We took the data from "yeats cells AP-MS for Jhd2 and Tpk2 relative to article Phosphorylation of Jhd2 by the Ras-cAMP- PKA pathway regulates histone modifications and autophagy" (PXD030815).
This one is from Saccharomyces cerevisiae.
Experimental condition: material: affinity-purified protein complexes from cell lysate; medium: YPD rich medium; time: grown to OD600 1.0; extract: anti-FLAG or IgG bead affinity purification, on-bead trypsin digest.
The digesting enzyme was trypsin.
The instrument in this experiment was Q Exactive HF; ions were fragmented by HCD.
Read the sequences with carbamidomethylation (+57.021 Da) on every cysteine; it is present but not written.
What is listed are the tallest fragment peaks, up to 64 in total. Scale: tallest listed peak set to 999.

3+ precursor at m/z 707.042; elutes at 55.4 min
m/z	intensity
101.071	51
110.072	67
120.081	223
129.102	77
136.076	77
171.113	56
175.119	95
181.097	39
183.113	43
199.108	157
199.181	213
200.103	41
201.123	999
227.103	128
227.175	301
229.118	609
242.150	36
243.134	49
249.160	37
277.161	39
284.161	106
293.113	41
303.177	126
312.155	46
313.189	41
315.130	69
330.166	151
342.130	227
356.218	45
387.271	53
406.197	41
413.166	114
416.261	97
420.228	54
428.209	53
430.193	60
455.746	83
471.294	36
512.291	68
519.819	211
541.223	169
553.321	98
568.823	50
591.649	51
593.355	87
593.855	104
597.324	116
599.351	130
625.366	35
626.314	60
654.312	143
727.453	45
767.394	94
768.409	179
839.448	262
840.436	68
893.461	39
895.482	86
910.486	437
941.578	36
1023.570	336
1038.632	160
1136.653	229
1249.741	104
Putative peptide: DLTPEDAQLLLAANTHLGAR (almost certain)
Mods: none | Theoretical neutral mass: 2118.1069 Da | Cleavages seen: 12 of 19 | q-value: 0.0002 | Measured neutral mass: 2118.104 Da | Cleavage: one end was not made by the enzyme | Order not fixed by the main ion series: D1-L2, P4-Q8, N14-T15, G18-A19
Peak assignments:
- a2+, 201.123
- b2+, 229.118
- y9+, 910.486
- y10+, 1023.570
- internal LL, 227.175
- y8+, 839.448
- y11+, 1136.653
- internal PED, 342.130
- internal LL-CO, 199.181
- y7+, 768.409
- internal PEDAQ, 541.223
- internal TP, 199.108
- b3+, 330.166
- internal PEDAQL, 654.312
- internal PE, 227.103
- y3+, 303.177
- y17+++, 597.324
- internal PEDA, 413.166
- y12+, 1249.741
- y5+, 553.321
- y4+, 416.261
- y1+, 175.119
- y17++, 895.482
- y9++, 455.746
- internal DAQ, 315.130
- y10++, 512.291
- imm H, 110.072
- internal LG, 171.113
- y8++, 420.228
- imm Q, 101.071
- b3-H2O+, 312.155
- internal AQL, 313.189
- internal AQ, 200.103
- y5++, 277.161
- internal TP-H2O, 181.097
- y9-NH3+, 893.461
- internal QL, 242.150
- y12++, 625.366